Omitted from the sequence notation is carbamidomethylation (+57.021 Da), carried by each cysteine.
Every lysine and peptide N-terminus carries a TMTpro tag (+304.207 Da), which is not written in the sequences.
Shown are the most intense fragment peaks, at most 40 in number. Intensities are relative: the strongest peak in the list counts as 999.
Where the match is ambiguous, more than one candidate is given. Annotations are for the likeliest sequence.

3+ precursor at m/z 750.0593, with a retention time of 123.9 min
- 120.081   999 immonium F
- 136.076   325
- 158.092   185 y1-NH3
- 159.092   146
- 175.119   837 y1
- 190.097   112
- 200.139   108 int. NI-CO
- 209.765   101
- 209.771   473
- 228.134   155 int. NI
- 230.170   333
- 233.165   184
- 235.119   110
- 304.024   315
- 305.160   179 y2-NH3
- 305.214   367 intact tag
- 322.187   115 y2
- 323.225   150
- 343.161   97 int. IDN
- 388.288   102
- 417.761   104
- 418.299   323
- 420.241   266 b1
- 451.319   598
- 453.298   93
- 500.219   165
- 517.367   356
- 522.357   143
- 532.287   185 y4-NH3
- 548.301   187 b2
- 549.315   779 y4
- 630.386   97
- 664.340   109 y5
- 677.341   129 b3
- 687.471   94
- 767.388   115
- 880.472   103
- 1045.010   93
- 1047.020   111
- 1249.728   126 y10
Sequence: DQEGQDVLLFIDNIFR plus a sodium ion in place of a proton (+21.982 Da), site not determined
Match probability: 0.90

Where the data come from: Material from Rattus norvegicus was analysed. Proteins were proteolysed with trypsin. Tandem mass spectra were obtained on Q Exactive HF by means of HCD fragmentation.